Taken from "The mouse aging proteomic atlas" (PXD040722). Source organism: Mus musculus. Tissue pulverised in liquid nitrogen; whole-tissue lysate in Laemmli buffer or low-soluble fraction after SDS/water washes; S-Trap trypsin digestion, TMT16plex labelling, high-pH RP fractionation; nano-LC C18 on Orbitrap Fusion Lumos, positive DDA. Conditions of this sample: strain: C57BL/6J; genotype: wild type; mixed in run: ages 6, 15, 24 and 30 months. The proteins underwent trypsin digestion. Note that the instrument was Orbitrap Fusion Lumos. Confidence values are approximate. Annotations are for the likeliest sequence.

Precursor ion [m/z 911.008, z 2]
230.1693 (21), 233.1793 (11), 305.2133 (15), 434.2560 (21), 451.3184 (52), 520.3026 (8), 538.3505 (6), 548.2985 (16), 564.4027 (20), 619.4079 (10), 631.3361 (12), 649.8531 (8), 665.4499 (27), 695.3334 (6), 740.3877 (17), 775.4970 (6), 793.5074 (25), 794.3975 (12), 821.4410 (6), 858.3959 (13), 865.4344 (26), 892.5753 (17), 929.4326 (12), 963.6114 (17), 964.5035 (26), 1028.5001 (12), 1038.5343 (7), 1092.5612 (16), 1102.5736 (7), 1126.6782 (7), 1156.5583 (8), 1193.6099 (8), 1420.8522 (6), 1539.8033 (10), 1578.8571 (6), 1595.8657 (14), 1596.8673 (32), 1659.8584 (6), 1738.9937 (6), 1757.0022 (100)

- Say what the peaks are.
  451.3184: y1 +K(+304.21); 564.4027: y2 +L; 665.4499: y3 +T; 793.5074: y4 +Q; 892.5753: y5 +V; 963.6114: y6 +A; 1126.6782: y7 +Y; 434.2560: b1 +(+304.21)-E; 548.2985: b2 +N; 695.3334: b3 +M(+15.99); 858.3959: b4 +Y; 929.4326: b5 +A; 1028.5001: b6 +V; 1156.5583: b7 +Q; 775.4970: y4-18; 631.3361: b3-64; 794.3975: b4-64; 865.4344: b5-64; 964.5035: b6-64; 1092.5612: b7-64; 1193.6099: b8-64; 520.3026: a2; 305.2133: tag ion

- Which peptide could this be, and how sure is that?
  (+304.21)-ENM(+15.99)YAVQTLK(+304.21), probability 99%